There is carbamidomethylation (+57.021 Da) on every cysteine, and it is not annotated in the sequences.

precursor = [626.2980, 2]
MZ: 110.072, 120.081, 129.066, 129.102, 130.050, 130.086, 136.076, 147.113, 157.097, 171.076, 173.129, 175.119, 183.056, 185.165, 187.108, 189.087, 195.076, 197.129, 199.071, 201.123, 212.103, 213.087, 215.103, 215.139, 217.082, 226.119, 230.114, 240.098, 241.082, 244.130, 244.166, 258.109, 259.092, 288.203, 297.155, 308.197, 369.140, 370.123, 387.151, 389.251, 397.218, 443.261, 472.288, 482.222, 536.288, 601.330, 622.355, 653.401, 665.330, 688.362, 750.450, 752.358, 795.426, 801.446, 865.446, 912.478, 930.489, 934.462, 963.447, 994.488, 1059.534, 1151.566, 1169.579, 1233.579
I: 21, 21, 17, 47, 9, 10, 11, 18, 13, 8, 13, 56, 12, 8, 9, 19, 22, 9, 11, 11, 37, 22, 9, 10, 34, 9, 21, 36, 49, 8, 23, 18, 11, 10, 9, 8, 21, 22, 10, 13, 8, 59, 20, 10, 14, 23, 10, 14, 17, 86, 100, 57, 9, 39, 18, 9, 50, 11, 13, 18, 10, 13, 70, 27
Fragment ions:
| m/z | ion |
|---|---|
| 175.119 | y1 |
| 288.203 | y2 |
| 389.251 | y3 |
| 536.288 | y4 |
| 665.330 | y5 |
| 752.358 | y6 |
| 865.446 | y7 |
| 994.488 | y8 |
| 258.109 | b2 |
| 387.151 | b3 |
| 472.288 | y4-CH4SO |
| 601.330 | y5-CH4SO |
| 688.362 | y6-CH4SO |
| 801.446 | y7-CH4SO |
| 930.489 | y8-CH4SO |
| 1059.534 | y9-CH4SO |
| 240.098 | b2-H2O |
| 241.082 | b2-NH3 |
| 369.140 | b3-H2O |
| 370.123 | b3-NH3 |
| 482.222 | b4-H2O |
| 230.114 | a2 |
Candidates:
1. QEELSEM(+15.99)TIR, probability 99%
Mods: oxidation on M7
Calculated monoisotopic mass: 1250.5813 Da
Explained intensity: 43%
Neutral mass: 1250.581 Da
Order taken from the database: Q1-E2

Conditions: Species listed for the study: Spodoptera frugiperda and Trichoplusia ni. Conditions of this sample: strain: Sf21; material: cells; extract: tryptic peptides, high pH reversed-phase prefractionated; method: MaxQuant Andromeda peak list, HCD FTMS. Proteolysis: trypsin. Processing: isotope clusters collapsed and converted to charge 1; other peaks left as measured.